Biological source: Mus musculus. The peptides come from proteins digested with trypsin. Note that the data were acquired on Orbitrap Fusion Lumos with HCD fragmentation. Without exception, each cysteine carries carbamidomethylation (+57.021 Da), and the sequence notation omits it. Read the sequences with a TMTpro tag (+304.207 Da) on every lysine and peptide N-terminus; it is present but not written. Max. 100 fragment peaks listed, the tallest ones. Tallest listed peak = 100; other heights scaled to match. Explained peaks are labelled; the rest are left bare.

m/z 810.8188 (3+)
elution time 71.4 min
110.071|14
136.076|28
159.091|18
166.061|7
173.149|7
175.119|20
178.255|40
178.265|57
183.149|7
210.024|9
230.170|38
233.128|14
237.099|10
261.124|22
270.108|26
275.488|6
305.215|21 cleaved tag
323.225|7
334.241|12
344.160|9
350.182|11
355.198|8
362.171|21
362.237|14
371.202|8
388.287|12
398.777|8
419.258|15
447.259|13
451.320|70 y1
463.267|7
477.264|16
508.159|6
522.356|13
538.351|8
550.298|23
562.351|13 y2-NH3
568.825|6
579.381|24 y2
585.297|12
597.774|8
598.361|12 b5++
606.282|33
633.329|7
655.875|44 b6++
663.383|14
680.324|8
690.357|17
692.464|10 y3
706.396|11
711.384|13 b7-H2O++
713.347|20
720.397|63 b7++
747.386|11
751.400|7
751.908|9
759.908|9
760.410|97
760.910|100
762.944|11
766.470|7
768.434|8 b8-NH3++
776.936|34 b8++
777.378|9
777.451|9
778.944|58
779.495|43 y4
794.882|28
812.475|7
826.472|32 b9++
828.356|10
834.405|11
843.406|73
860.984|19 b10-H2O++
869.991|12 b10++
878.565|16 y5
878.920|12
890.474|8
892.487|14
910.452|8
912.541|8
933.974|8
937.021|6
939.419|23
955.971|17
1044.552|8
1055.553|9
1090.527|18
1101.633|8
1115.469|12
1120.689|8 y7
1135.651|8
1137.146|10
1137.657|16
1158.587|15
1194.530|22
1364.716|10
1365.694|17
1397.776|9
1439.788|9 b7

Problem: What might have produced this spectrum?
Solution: {"SKQ(+0.98)LEDELVSLQK": "probable"}